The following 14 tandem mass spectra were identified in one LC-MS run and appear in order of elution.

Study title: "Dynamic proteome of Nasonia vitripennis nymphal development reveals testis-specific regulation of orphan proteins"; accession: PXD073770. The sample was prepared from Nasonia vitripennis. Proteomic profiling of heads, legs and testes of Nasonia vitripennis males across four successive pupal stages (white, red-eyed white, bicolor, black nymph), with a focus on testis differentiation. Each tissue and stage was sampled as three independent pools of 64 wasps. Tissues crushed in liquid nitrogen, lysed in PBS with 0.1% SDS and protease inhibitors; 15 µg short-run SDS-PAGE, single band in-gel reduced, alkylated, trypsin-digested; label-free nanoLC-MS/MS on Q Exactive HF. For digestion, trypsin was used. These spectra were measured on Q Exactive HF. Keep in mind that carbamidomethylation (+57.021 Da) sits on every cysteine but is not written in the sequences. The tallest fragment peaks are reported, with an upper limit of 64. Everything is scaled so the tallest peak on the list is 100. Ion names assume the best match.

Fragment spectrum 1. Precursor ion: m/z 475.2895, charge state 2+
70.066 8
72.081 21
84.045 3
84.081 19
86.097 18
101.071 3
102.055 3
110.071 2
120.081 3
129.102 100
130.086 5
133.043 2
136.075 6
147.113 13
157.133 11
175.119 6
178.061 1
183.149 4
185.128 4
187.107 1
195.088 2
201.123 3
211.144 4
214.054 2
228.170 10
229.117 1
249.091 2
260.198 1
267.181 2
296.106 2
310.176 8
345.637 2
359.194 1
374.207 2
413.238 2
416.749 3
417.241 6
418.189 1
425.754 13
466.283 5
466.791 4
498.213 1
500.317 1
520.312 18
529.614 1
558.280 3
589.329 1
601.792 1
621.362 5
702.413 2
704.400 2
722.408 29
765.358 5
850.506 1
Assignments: 147.113: y1 +K, 310.176: y2 +Y, 520.312: y4 +PL, 621.362: y5 +T, 722.408: y6 +T, 850.506: y7 +K, 425.754: y7^2, 228.170: b2 +VK, 129.102: y1-H2O, 130.086: y1-NH3, 704.400: y6-H2O, 416.749: y7-H2O^2, 417.241: y7-NH3^2, 211.144: b2-NH3, 413.238: b4-NH3, 466.283: precursor-H2O^2, 374.207: internal PLY, 70.066: imm(P), 72.081: imm(V), 84.081: imm(K-NH3), 86.097: imm(L/I), 136.075: imm(Y)
Rank 1: VKTTPLYK, probability 99%
Modifications: none
Explained intensity: 78%
Cleavages seen: 6 of 7
From protein: 60S ribosomal protein L18a (100117500, A0A7M7H862)
Neutral mass: 948.564 Da

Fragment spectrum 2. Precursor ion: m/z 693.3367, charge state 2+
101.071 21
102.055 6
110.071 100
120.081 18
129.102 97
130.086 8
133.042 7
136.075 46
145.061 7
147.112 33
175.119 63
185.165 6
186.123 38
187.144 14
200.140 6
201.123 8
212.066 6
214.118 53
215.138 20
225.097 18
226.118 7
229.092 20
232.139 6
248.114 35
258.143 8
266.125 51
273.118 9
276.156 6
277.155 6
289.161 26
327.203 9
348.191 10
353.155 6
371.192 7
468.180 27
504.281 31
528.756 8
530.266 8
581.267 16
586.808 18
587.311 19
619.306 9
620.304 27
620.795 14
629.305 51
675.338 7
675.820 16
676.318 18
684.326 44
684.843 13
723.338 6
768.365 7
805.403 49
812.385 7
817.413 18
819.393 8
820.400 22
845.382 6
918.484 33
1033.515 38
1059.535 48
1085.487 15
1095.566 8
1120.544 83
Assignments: 175.119: y1 +R, 504.281: y4 +SIE, 619.306: y5 +D, 805.403: y7 +SV, 918.484: y8 +I, 1033.515: y9 +D, 1120.544: y10 +S, 629.305: y11^2 +H, 266.125: b3 +GAH, 353.155: b4 +S, 468.180: b5 +D, 581.267: b6 +I, 620.304: y11-H2O^2, 620.795: y11-NH3^2, 248.114: b3-H2O, 101.071: a2, 684.326: precursor-H2O^2, 201.123: internal IS, 225.097: internal HS, 102.055: imm(E), 110.071: imm(H)
Rank 1: GAHSDISVDSIER, probability 99%
Modifications: none
Explained intensity: 50%
Cleavages seen: 8 of 12
Neutral mass: 1384.659 Da

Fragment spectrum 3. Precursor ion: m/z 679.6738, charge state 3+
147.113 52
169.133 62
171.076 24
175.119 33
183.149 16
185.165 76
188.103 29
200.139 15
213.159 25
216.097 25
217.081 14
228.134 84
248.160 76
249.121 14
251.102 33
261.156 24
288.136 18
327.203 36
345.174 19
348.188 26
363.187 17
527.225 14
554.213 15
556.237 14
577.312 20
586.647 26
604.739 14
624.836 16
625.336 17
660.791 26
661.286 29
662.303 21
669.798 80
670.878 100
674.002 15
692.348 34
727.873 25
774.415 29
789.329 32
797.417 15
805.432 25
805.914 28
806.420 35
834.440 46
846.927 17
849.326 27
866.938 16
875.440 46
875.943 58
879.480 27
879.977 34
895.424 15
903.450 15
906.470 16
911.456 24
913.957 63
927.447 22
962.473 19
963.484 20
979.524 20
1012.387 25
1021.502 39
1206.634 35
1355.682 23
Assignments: 147.113: y1 +K, 248.160: y2 +T, 363.187: y3 +D, 577.312: y5 +TI, 692.348: y6 +D, 805.432: y7 +I, 906.470: y8 +T, 1021.502: y9 +D, 624.836: y11^2 +VK, 911.456: y16^2, 216.097: b2 +NT, 789.329: b7, 895.424: b16^2, 345.174: y3-H2O, 188.103: a2, 625.336: y11^2+i
Rank 1: NTNDTKDVKDTIDTIDTK, probability 99%
Modifications: none
Explained intensity: 23%
Cleavages seen: 10 of 17
Neutral mass: 2036.000 Da

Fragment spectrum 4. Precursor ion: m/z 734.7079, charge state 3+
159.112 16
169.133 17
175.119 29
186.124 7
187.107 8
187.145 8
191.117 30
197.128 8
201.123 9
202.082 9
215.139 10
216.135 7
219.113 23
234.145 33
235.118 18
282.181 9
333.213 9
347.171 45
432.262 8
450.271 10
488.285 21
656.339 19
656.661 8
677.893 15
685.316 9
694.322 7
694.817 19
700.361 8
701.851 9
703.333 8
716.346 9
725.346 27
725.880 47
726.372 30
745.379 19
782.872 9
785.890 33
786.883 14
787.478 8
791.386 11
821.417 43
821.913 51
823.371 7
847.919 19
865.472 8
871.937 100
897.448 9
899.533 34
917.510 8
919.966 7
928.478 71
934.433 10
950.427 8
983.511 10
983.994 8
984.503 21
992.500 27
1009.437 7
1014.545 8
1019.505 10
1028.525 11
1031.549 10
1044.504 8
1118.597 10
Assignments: 488.285: y4, 745.379: y6 +PC, 700.361: y12^2, 785.890: y14^2 +GN, 821.417: y15^2 +A, 871.937: y16^2 +T, 928.478: y17^2 +L, 992.500: y18^2 +Q, 219.113: b2 +FA, 347.171: b3 +Q, 1028.525: b19^2, 919.966: y17-NH3^2, 983.511: y18-H2O^2, 983.994: y18-NH3^2, 656.339: b13-H2O^2, 897.448: b17-H2O^2, 1019.505: b19-H2O^2, 191.117: a2, 186.124: internal GK, 187.145: internal LT-CO, 197.128: internal LT-H2O, 215.139: internal LT, 821.913: y15^2+i
Rank 1: FAQLTAGNTRPDGKPCPPFK, probability 90%
Modifications: only the fixed ones
Explained intensity: 50%
Cleavages seen: 9 of 19
From protein: Replication factor C subunit 2 (100121466, A0A7M7IM22)
Neutral mass: 2201.102 Da

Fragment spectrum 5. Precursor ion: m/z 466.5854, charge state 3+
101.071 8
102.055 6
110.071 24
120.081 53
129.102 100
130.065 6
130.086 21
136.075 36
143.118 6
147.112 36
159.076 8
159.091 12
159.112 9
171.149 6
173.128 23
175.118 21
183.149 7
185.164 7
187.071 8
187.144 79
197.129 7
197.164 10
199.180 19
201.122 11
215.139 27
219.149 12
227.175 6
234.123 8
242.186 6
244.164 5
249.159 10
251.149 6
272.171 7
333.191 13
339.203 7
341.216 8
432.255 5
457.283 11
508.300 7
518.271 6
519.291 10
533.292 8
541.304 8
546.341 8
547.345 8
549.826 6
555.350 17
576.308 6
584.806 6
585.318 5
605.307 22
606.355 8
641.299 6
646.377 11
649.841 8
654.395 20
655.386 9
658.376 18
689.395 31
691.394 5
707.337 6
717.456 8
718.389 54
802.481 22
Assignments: 147.112: y1 +K, 173.128: y3^2 +VV, 658.376: y6 +PSE, 576.308: y10^2, 649.841: y11^2 +F, 129.102: y1-H2O, 130.086: y1-NH3, 219.149: a2, 333.191: a3, 102.055: imm(E), 110.071: imm(H), 120.081: imm(F)
Rank 1: VFNEHLPSEVVK, probability 99%
Modifications: none
Explained intensity: 33%
Cleavages seen: 5 of 11
From protein: RNB domain-containing protein (100122391, A0A7M7HER5)
Neutral mass: 1396.734 Da

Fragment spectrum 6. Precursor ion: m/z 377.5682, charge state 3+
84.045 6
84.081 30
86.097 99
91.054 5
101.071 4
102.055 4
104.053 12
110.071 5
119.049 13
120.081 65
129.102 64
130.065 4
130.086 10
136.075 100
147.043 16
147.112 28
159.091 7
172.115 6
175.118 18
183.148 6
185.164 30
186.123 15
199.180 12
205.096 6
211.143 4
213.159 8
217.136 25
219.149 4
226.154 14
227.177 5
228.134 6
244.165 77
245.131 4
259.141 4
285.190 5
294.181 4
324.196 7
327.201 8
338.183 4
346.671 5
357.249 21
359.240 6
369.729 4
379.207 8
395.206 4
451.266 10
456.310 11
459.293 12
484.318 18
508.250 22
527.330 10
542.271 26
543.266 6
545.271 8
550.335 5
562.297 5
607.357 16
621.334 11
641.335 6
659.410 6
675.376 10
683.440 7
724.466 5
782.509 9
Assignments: 147.112: y1 +K, 244.165: y2 +P, 357.249: y3 +L, 683.440: y6 +NLV, 782.509: y7 +V, 484.318: y9^2 +GK, 562.297: b5, 675.376: b6 +L, 129.102: y1-H2O, 130.086: y1-NH3, 226.154: y2-H2O, 545.271: b5-NH3, 183.148: internal LP-CO, 185.164: internal LV-CO, 186.123: internal GK, 211.143: internal LP, 213.159: internal LV, 228.134: internal NL, 285.190: internal GKV, 327.201: internal VNL, 84.081: imm(K-NH3), 86.097: imm(L/I), 136.075: imm(Y)
Rank 1: YGKVNLVLPK, probability 99%
Modifications: none
Explained intensity: 58%
Cleavages seen: 8 of 9
From protein: phosphoserine transaminase (100116064, A0A7M7LLB6)
Neutral mass: 1129.683 Da

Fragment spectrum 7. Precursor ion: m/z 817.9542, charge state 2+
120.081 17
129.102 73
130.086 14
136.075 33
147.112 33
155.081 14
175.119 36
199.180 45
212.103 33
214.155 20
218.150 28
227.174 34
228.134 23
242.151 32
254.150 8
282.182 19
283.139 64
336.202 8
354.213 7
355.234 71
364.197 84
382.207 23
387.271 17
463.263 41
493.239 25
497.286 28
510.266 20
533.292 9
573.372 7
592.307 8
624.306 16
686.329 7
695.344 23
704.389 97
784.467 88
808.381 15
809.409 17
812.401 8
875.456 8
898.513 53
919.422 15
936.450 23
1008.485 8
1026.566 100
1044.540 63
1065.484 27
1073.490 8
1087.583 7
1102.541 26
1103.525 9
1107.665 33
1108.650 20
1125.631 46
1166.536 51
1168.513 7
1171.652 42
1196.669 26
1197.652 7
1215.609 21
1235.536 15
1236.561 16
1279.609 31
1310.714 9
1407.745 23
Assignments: 175.119: y1 +R, 387.271: y3 +IV, 573.372: y5 +SV, 784.467: y7 +PN, 898.513: y8 +N, 1026.566: y9 +Q, 1125.631: y10 +V, 1196.669: y11 +A, 1310.714: y12 +N, 704.389: y13^2 +P, 228.134: b2 +LN, 510.266: b5 +PNA, 493.239: b5-NH3, 592.307: b6-NH3, 283.139: internal PNA, 382.207: internal PNAV, 624.306: internal PNAVQN
Rank 1: LNPNAVQNPNSVIVR, probability 99%
Modifications: none
Explained intensity: 36%
Cleavages seen: 10 of 14
From protein: RNA transcription, translation and transport factor protein (100120630, A0A7M7G5L8)
Neutral mass: 1633.894 Da

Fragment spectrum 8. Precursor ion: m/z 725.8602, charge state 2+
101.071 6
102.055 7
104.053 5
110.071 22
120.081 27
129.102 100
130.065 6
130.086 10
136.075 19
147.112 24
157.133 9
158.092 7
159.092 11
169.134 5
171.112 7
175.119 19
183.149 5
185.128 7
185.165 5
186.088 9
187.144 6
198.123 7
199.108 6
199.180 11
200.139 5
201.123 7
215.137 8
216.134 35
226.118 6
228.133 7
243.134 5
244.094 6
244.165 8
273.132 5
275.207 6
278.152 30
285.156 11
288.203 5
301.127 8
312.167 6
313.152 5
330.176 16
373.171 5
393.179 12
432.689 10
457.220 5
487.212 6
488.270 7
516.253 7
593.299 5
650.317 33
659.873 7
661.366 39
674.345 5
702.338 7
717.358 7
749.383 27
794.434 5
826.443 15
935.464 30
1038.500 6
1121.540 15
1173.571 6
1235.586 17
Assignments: 147.112: y1 +K, 278.152: y2 +M, 393.179: y3 +D, 593.299: y5 +SI, 650.317: y6 +G, 749.383: y7 +V, 935.464: y8 +W, 1121.540: y9 +W, 1235.586: y10 +N, 216.134: b2 +SK, 330.176: b3 +N, 516.253: b4 +W, 702.338: b5 +W, 1173.571: b10, 129.102: y1-H2O, 130.086: y1-NH3, 198.123: b2-H2O, 199.108: b2-NH3, 312.167: b3-H2O, 313.152: b3-NH3, 201.123: internal SI, 273.132: internal NW-CO, 301.127: internal NW, 373.171: internal GSID, 487.212: internal NWW, 104.053: imm(M), 159.092: imm(W)
Rank 1: SKNWWVGSIDMK, probability 99%
Modifications: none
Explained intensity: 56%
Cleavages seen: 9 of 11
From protein: Dihydropteridine reductase (100114241, A0A7M7G7Z3)
Neutral mass: 1449.706 Da

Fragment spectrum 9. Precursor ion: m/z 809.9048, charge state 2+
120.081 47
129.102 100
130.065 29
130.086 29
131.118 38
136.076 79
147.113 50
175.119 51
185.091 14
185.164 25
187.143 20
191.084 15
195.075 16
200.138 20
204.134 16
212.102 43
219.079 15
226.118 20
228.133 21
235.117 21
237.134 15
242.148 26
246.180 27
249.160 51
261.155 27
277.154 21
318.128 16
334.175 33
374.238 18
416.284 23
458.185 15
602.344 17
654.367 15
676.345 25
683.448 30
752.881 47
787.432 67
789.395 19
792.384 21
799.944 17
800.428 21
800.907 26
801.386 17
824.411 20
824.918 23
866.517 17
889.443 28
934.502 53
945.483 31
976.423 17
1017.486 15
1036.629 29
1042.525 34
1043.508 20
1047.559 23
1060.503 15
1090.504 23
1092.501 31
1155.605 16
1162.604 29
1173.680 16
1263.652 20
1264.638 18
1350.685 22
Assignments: 147.113: y1 +K, 246.180: y2 +V, 416.284: y4 +AV, 602.344: y6 +AD, 787.432: y8 +GQ, 934.502: y9 +F, 1162.604: y11 +DL, 1263.652: y12 +T, 1350.685: y13 +S, 752.881: y15^2 +PG, 212.102: b2 +NP, 129.102: y1-H2O, 130.086: y1-NH3, 195.075: b2-NH3, 800.907: precursor-H2O^2, 801.386: precursor-NH3^2, 458.185: internal PGSTD, 120.081: imm(F)
Rank 1: NPGSTDLFGQADAVVK, probability 99%
Modifications: none
Explained intensity: 37%
Cleavages seen: 11 of 15
From protein: Coatomer subunit alpha (A0A7M7H8T3)
Neutral mass: 1617.795 Da

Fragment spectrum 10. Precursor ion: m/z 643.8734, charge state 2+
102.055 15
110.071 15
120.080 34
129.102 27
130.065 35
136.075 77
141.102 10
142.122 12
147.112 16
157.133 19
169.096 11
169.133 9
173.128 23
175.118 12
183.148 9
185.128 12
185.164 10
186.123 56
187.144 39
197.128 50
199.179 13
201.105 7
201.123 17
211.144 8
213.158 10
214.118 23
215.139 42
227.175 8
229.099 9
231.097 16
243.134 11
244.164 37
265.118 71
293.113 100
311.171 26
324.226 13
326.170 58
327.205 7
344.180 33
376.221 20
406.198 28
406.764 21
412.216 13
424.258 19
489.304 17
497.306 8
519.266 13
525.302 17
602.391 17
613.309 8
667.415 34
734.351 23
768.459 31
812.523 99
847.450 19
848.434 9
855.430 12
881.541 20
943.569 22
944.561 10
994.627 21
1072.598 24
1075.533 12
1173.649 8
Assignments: 147.112: y1 +K, 376.221: y3 +TQ, 489.304: y4 +L, 602.391: y5 +L, 812.523: y7 +PI, 406.764: y7^2, 943.569: y8 +M, 1072.598: y9 +E, 1173.649: y10 +T, 215.139: b2 +LT, 344.180: b3 +E, 129.102: y1-H2O, 197.128: b2-H2O, 326.170: b3-H2O, 187.144: a2, 324.226: internal PIL, 102.055: imm(E)
Rank 1: LTEMPILLTQK, probability 99%
Modifications: none
Explained intensity: 34%
Cleavages seen: 8 of 10
From protein: Tripeptidyl-peptidase 2 (100122357, A0A7M7IQV3)
Neutral mass: 1285.732 Da

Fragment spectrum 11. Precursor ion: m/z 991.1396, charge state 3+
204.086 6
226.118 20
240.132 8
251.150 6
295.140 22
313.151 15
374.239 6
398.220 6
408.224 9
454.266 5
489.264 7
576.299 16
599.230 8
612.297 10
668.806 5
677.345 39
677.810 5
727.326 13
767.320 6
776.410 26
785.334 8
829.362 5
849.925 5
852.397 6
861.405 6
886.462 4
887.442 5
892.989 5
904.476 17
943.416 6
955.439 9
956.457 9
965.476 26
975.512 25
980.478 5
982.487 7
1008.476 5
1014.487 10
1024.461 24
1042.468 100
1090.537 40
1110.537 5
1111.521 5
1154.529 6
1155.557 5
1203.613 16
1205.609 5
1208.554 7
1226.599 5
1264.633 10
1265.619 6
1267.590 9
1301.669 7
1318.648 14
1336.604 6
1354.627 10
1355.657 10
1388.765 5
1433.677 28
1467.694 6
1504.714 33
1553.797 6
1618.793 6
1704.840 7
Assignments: 374.239: y3 +NLK, 489.264: y4 +D, 576.299: y5 +S, 677.345: y6 +T, 776.410: y7 +V, 904.476: y8 +Q, 975.512: y9 +A, 1090.537: y10 +D, 1203.613: y11 +L, 1318.648: y12 +D, 1433.677: y13 +D, 1504.714: y14 +A, 1704.840: y16 +SI, 965.476: y18^2 +PQ, 454.266: b4, 1042.468: b10, 1267.590: b12 +PQ, 1354.627: b13 +S, 677.810: b13^2, 1467.694: b14 +I, 886.462: y8-H2O, 887.442: y8-NH3, 956.457: y18-H2O^2, 240.132: b2-H2O, 1024.461: b10-H2O, 1336.604: b13-H2O, 668.806: b13-H2O^2, 226.118: internal PQ, 295.140: internal PQS-H2O, 313.151: internal PQS, 599.230: internal PVGDDD, 612.297: internal PQSIAD
Rank 1: KEPVGDDDSVPQSIADDLDAQVTSDNLK, probability 99%
Modifications: none
Explained intensity: 73%
Cleavages seen: 16 of 27
From protein: serine--tRNA ligase (100114394, A0A7M7G4X7)
Neutral mass: 2970.397 Da

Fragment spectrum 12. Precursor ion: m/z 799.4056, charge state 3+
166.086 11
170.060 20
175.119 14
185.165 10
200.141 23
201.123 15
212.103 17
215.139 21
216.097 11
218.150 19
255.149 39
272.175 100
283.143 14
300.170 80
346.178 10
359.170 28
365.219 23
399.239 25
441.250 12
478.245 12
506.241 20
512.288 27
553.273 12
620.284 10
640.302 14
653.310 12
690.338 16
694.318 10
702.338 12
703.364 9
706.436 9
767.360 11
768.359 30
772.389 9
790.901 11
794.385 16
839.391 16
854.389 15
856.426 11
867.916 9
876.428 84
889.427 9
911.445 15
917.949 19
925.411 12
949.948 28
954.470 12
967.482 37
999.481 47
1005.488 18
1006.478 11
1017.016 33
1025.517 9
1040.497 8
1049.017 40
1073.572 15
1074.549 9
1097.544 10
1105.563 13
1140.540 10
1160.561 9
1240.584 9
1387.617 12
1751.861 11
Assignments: 218.150: y2 +AK, 365.219: y3 +F, 512.288: y4 +F, 1751.861: y14, 876.428: y14^2, 949.948: y15^2 +M(ox), 999.481: y16^2 +V, 1049.017: y17^2 +V, 1105.563: y18^2 +L, 300.170: b2 +WL, 399.239: b3 +V, 200.141: y2-H2O, 201.123: y2-NH3, 867.916: y14-NH3^2, 917.949: y15-CH4SO^2, 967.482: y16-CH4SO^2, 1017.016: y17-CH4SO^2, 1040.497: y17-NH3^2, 272.175: a2, 346.178: internal VVM(ox)
Rank 1: WLVVM(ox)PQQECRDNLVFFAK, probability 90%
Modifications: oxidation on M5
Explained intensity: 52%
Cleavages seen: 8 of 18
From protein: Prolyl endopeptidase (A0A7M7LLY6)
Neutral mass: 2395.195 Da

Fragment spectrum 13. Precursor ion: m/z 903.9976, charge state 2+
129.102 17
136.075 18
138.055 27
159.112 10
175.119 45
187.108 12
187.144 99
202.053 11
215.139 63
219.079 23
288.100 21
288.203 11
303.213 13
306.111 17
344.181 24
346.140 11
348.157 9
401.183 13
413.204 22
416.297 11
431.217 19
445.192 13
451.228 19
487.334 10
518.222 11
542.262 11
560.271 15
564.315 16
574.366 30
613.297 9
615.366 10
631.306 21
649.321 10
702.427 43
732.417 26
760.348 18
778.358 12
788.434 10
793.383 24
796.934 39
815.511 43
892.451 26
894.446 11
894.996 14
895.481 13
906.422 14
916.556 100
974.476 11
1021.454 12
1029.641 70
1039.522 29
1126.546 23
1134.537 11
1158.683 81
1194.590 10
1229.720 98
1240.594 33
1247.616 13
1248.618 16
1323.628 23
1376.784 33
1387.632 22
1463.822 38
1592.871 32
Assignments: 175.119: y1 +R, 303.213: y2 +K, 416.297: y3 +I, 487.334: y4 +A, 574.366: y5 +S, 702.427: y6 +Q, 815.511: y7 +L, 916.556: y8 +T, 1029.641: y9 +L, 1158.683: y10 +E, 1229.720: y11 +A, 615.366: y11^2, 1376.784: y12 +F, 1463.822: y13 +S, 732.417: y13^2, 1592.871: y14 +E, 796.934: y14^2, 215.139: b2 +TI, 344.181: b3 +E, 431.217: b4 +S, 649.321: b6 +FA, 778.358: b7 +E, 413.204: b4-H2O, 560.271: b5-H2O, 631.306: b6-H2O, 760.348: b7-H2O, 974.476: b9-H2O, 187.144: a2, 894.996: precursor-H2O^2, 895.481: precursor-NH3^2, 348.157: internal FAE
Rank 1: TIESFAELTLQSAIKR, probability 99%
Modifications: none
Explained intensity: 66%
Cleavages seen: 14 of 15
From protein: Enolase-phosphatase E1 (A0A7M7Q3N3)
Neutral mass: 1805.981 Da
Looks chimeric with: AM(ox)SIM(ox)NSFVNDIFER (2+, m/z 903.41): 219.079: b2, 306.111: b3, 451.228: y3, 564.315: y4, 793.383: y6, 892.451: y7, 1039.522: y8, 1126.546: y9, 1240.594: y10, 1387.632: y11

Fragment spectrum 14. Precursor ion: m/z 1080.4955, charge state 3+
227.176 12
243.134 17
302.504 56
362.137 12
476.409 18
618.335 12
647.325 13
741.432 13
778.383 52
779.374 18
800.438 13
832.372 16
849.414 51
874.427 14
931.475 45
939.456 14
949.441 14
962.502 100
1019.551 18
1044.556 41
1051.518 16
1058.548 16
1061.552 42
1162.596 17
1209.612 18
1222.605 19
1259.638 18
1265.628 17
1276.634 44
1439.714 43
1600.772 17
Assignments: 618.335: y5, 778.383: y6 +C, 849.414: y7 +A, 962.502: y8 +L, 1061.552: y9 +V, 1162.596: y10 +T, 1276.634: y11 +N, 1439.714: y12 +Y, 832.372: y7-NH3, 1044.556: y9-NH3, 1259.638: y11-NH3
Rank 1: GALCCGETVEEAFYNVYNTVLACETQLK, probability 90%
Modifications: only the fixed ones
Explained intensity: 53%
Cleavages seen: 8 of 27
Neutral mass: 3238.465 Da